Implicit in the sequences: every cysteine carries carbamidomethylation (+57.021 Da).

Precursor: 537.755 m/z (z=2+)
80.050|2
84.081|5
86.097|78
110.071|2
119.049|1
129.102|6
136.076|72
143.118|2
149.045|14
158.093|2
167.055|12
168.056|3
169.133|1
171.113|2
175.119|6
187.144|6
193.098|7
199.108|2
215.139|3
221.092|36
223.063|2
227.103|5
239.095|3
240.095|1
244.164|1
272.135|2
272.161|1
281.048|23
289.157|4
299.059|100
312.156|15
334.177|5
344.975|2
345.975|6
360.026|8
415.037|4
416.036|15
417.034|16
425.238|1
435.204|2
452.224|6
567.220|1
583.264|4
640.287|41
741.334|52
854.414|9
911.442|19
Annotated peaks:
ion	m/z
y1	175.119
y2	289.157
y3	452.224
y4	583.264
y5	640.287
y6	741.334
y7	854.414
y8	911.442
b2	221.092
b3	334.177
y1-NH3	158.093
y2-NH3	272.135
y3-NH3	435.204
a2	193.098
internal GL-CO	143.118
internal GL	171.113
internal LT-CO	187.144
internal LT	215.139
internal GLT	272.161
L/I immonium	86.097
Y immonium	136.076
Sequence: YGLTGMYNR
Estimated confidence: secure
Close rivals: none close
Mods: none
Calculated monoisotopic mass: 1073.4964 Da
Cleavages seen: 8 of 8
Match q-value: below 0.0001
Source protein: Ketol-acid reductoisomerase (NADP(+)) (ilvC, A0A060HPS6)
Observed mass: 1073.495 Da
Residues whose order the peaks leave open: none

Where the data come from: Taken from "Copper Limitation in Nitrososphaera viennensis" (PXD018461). Sample species: Nitrososphaera viennensis EN76. Sample conditions: strain: EN76; material: cells; treatment: copper limitation (TETA chelator); time: 13 days; extract: TRIzol protein extract. Proteins were digested with trypsin. Instrument = Q Exactive Plus. Multiply charged fragments may be listed at their singly charged m/z, since the data were charge-deconvoluted.